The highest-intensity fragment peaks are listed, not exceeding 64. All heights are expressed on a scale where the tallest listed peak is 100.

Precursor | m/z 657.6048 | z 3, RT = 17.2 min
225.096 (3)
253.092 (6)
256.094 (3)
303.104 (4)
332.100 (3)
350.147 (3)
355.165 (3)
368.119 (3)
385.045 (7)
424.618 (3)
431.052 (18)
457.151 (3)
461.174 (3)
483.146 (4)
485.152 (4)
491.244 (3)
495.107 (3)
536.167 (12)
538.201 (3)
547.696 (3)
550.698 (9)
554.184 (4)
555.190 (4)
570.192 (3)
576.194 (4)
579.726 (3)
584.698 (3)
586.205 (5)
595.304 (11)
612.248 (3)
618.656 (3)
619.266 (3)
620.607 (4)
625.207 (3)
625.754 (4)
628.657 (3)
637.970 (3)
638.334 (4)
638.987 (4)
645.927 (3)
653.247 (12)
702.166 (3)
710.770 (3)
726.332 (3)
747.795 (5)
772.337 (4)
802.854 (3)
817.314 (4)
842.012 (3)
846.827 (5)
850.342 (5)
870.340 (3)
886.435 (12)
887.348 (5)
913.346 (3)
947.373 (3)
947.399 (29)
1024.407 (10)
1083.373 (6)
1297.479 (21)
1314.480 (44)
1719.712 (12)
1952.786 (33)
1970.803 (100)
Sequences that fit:
1. DHDDAVYAHPDEDETNK	0.99
Chemical formula: C81H115N23O35
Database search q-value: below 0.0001
Precursor neutral mass: 1969.793 Da
Residues the ladder does not order: D1-H2, Y7-A8, D11-D13, E14-K17
Labelled peaks: 225.096 a2; 253.092 b2; 350.147 int(HPD); 368.119 b3; 457.151 int(PDED); 483.146 b4; 491.244 y4; 536.167 b5-H2O; 554.184 b5; 653.247 b6; 846.827 b15-H2O²⁺; 850.342 y7; 887.348 b8; 947.399 y8; 1024.407 b9; 1970.803 parent

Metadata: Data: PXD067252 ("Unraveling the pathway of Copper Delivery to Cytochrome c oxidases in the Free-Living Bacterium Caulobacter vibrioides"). This one is from Caulobacter vibrioides NA1000. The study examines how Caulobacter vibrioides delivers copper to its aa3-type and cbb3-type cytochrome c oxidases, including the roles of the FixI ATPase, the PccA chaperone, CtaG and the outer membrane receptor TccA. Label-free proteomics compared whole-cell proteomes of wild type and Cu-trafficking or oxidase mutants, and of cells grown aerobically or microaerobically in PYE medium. Experimental condition: strain: NA1000; material: whole cells. Digestion was done with trypsin. Instrument of acquisition: timsTOF Pro.